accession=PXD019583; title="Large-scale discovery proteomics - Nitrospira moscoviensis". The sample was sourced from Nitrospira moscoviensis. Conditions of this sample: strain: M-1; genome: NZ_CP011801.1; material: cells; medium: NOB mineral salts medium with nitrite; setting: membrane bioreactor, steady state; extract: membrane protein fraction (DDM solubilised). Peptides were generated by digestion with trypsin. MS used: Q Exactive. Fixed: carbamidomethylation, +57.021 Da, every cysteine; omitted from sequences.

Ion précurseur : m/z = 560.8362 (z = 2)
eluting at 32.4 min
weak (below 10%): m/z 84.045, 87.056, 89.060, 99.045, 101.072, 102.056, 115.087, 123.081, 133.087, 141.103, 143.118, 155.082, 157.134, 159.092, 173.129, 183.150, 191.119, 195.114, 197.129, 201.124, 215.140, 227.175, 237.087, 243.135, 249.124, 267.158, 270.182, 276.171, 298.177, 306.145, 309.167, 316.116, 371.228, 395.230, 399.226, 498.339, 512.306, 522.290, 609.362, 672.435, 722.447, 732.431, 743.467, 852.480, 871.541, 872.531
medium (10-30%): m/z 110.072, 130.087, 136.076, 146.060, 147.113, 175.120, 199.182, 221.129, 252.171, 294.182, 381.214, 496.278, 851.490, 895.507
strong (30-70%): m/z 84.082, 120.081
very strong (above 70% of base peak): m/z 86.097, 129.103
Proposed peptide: [+27.9949]-LKEIITTFK
How sure: 90%
Modified residues: formylation on the N-terminus
Calculated monoisotopic mass: 1119.6540 Da
Precursor error: +3.5 ppm
Backbone bonds with an ion: 7 of 8
Interpreted peaks:
m/z 84.045: E-H2O immonium
m/z 84.082: K-NH3 immonium
m/z 86.097: L/I immonium
m/z 102.056: E immonium
m/z 120.081: F immonium
m/z 129.103: y1-H2O
m/z 130.087: y1-NH3
m/z 147.113: y1
m/z 197.129: internal-IT-H2O
m/z 199.182: internal-II-CO
m/z 215.140: internal-IT
m/z 221.129: internal-TF-CO
m/z 227.175: internal-II
m/z 243.135: internal-EI
m/z 249.124: internal-TF
m/z 252.171: b2-H2O
m/z 270.182: b2
m/z 276.171: y2-H2O
m/z 294.182: y2
m/z 371.228: a3
m/z 381.214: b3-H2O
m/z 395.230: y3
m/z 399.226: b3
m/z 496.278: y4
m/z 512.306: b4
m/z 609.362: y5
m/z 722.447: y6
m/z 851.490: y7